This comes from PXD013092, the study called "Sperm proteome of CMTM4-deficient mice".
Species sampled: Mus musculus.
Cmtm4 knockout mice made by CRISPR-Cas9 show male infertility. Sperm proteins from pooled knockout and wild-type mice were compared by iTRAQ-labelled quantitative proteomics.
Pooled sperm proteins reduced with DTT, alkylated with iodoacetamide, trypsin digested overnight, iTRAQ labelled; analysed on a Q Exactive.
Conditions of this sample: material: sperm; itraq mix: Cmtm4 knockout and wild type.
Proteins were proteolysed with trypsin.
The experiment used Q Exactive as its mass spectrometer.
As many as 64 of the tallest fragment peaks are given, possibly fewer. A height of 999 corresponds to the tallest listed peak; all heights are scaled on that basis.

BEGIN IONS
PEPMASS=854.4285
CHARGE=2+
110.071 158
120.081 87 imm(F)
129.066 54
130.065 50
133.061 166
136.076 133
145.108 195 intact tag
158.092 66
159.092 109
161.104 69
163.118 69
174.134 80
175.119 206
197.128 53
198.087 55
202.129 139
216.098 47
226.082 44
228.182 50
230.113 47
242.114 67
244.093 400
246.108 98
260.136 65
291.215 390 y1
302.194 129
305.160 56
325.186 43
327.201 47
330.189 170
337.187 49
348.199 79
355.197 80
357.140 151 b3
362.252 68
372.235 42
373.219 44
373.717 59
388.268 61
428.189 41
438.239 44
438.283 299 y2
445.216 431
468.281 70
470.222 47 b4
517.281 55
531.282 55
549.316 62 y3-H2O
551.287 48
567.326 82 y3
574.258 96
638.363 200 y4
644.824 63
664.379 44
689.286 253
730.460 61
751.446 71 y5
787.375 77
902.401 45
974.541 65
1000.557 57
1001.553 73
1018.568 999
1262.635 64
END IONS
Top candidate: (ac)-ADQLTEEQIAEFK(itraq4)
Confidence: 99%
Modified residues: acetylation on the N-terminus and an iTRAQ 4-plex tag on K13
Molecular formula: C72[13C]3H118N17[15N]O27
Theoretical neutral mass: 1706.8485 Da
Error: -3.5 ppm
Observed mass: 1706.842 Da
Residues the ladder does not order: A1-Q3, T5-Q8